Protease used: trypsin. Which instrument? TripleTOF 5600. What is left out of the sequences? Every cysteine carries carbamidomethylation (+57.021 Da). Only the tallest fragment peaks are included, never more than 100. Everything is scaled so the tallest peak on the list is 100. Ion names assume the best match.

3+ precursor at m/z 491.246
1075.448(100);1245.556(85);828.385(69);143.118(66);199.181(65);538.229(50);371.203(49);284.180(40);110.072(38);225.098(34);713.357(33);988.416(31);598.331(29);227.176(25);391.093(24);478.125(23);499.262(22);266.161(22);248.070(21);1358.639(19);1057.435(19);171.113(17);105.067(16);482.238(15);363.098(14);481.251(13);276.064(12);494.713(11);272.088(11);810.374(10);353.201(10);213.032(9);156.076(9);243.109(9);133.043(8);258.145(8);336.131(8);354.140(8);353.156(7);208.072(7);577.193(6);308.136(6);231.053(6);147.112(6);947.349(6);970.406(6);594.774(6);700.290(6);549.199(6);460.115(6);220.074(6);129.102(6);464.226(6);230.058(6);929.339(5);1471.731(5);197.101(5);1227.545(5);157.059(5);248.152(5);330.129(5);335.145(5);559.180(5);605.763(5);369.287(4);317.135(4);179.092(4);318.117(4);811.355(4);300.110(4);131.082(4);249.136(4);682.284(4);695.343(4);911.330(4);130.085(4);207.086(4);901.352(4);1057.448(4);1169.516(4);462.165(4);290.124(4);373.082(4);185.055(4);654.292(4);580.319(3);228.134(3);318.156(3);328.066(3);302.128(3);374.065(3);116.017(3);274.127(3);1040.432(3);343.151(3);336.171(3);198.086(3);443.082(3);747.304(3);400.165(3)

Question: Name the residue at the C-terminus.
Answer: That is lysine (K).

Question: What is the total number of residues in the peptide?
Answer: The peptide has 13 residues.

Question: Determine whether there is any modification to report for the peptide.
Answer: No modification to report.

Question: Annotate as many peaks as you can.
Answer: imm(H) = 110.07, y1-H2O+ = 129.10, y1-NH3+ = 130.09, imm(C(cam)) = 133.04, int LG-CO = 143.12, y1+ = 147.11, int LG = 171.11, a2+ = 199.18, int SH-H2O = 207.09, int SC-CO = 220.07, int SH = 225.10, b2+ = 227.18, int VQ = 228.13, int SC-H2O = 230.06, int SC = 248.07, int GIS = 258.15, y2-H2O+ = 266.16, int CD = 276.06, int DDV = 330.13, int QSH-H2O = 335.15, int QSH = 353.16, int SCD = 363.10, y3+ = 371.20, int CDD = 391.09, int SCDD = 478.13, y4-H2O+ = 481.25, y4-NH3+ = 482.24, y8++ = 494.71, y4+ = 499.26, y9++ = 538.23, y5-H2O+ = 580.32, y10++ = 594.77, y5+ = 598.33, y6-H2O+ = 695.34, y6+ = 713.36, y7-H2O+ = 810.37, y7-NH3+ = 811.36, y7+ = 828.39, y8-H2O+ = 970.41, y8+ = 988.42, y9-H2O+ = 1057.44, y9+ = 1075.45, y11-H2O+ = 1227.55, y11+ = 1245.56, y12+ = 1358.64, prec+ = 1471.73

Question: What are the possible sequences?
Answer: LLGISCDDVQSHK 99%

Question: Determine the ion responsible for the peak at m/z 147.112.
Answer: Ion y1+ is the peak at m/z 147.112: the last residue (K), charge 1+.

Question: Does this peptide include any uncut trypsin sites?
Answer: Count: 0.

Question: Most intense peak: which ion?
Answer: The peak at m/z 1075.448 is assigned to y9+, which represents the last 9 residues (SCDDVQSHK), charge 1+.